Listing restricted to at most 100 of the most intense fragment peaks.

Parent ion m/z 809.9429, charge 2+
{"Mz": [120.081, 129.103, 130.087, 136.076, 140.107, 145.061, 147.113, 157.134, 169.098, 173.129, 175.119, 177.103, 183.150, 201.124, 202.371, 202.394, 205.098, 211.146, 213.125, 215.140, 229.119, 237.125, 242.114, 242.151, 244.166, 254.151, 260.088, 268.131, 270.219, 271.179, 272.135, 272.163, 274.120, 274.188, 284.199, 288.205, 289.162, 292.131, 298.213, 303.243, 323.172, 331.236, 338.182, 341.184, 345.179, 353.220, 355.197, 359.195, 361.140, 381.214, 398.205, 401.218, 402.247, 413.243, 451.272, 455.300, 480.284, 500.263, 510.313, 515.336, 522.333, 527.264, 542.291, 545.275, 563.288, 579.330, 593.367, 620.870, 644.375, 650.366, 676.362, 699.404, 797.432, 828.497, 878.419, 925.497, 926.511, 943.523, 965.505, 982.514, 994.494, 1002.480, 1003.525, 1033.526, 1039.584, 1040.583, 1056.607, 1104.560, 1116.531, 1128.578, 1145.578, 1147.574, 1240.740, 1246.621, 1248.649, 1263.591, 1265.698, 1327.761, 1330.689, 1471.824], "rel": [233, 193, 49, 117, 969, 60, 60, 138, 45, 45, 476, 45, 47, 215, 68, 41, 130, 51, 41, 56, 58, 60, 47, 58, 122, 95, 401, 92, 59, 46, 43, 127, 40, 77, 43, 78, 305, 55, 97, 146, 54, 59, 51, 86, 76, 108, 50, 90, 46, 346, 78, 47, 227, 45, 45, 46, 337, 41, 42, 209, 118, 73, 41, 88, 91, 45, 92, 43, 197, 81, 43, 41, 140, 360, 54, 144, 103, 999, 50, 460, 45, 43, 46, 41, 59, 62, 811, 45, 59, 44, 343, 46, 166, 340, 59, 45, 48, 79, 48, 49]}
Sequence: FGSSK(+56.03)IDK(+56.03)ELINR (0.90)
PTMs: propionylation on K5 and propionylation on K8 | Elemental formula: C72H119N19O23 | Calculated monoisotopic mass: 1617.8726 Da | Precursor error: -0.8 ppm | Share of listed intensity explained: 39% | Protein's organism: Homo sapiens | Residues the ladder does not order: none
Assigned peaks:
175.12,y1
289.16,y2
402.25,y3
515.34,y4
644.38,y5
828.50,y6
943.52,y7
1056.61,y8
1240.74,y9
620.87,y9^2
1327.76,y10
1471.82,y12
205.10,b2
292.13,b3
563.29,b5
676.36,b6
1104.56,b9
272.14,y2-NH3
1039.58,y8-NH3
274.12,b3-H2O
545.28,b5-H2O
177.10,a2
341.18,SSK(+56.03)-H2O internal
359.20,SSK(+56.03) internal
413.24,K(+56.03)ID internal
120.08,immonium F
1040.58,y8-NH3 M+1

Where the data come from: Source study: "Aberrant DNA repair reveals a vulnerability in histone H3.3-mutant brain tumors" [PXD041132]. The sample was taken from Homo sapiens. Experimental condition: strain: U2OS; material: cells (histone gel bands from total extract). The peptides come from proteins digested with trypsin. Instrument = Q Exactive HF; fragmentation = HCD.